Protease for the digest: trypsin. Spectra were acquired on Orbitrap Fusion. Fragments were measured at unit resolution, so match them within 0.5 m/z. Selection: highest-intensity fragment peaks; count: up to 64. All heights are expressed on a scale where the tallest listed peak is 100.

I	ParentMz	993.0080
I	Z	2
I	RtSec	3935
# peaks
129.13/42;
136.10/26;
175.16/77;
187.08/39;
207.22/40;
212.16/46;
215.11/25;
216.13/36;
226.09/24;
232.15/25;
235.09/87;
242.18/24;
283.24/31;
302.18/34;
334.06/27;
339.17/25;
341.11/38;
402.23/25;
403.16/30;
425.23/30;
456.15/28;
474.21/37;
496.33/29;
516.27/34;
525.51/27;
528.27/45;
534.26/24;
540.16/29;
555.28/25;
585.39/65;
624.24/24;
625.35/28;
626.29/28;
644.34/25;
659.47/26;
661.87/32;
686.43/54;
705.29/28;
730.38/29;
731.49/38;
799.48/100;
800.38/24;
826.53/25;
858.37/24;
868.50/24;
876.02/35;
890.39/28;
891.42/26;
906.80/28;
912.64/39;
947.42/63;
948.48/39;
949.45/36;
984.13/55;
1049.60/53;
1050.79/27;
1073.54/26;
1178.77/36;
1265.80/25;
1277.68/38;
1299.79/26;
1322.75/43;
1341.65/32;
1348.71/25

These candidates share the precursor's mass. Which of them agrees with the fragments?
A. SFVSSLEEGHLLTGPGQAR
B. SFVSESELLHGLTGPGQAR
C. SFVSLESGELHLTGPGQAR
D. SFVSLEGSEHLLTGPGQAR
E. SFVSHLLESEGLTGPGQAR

SFVSLEGSEHLLTGPGQAR (D).

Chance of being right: 99%
Peak assignments:
175.16 → y1 +R
528.27 → y5
585.39 → y6 +G
686.43 → y7 +T
799.48 → y8 +L
912.64 → y9 +L
1049.60 → y10 +H
525.51 → y10++
1178.77 → y11 +E
1265.80 → y12 +S
1322.75 → y13 +G
661.87 → y13++
826.53 → y16++ +SLE
876.02 → y17++ +V
235.09 → b2 +SF
534.26 → b5 +VSL
1073.54 → b10
1299.79 → b12 +LL
403.16 → b4-H2O
207.22 → a2
984.13 → p-H2O++
800.38 → y8 M+1
1050.79 → y10 M+1